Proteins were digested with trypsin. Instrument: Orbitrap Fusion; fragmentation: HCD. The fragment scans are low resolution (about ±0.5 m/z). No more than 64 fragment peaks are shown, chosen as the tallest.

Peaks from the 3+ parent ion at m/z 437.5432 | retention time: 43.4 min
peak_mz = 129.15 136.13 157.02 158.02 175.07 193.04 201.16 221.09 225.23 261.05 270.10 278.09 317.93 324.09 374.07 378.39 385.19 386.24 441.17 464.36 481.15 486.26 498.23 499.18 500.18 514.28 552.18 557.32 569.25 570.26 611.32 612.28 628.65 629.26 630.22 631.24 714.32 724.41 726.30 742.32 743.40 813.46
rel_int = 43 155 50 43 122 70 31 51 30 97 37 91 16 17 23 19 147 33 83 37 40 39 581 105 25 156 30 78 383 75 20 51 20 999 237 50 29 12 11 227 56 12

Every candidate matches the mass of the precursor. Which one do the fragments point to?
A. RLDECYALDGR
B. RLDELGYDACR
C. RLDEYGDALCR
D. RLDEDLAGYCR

D, peptide RLDEDLAGYCR.

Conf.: near certain
Annotated peaks:
  129.15 a1
  136.13 Y immonium
  157.02 y1-H2O
  175.07 y1
  221.09 y3²⁺
  261.05 y2-NH3
  270.10 b2
  278.09 y2
  385.19 b3
  386.24 b3 isotope
  441.17 y3
  481.15 y4-NH3
  486.26 a4
  498.23 y4
  499.18 y4 isotope
  514.28 b4
  552.18 y5-NH3
  569.25 y5
  570.26 y5 isotope
  612.28 b5-NH3
  629.26 b5
  630.22 b5 isotope
  742.32 b6
  743.40 b6 isotope
  813.46 b7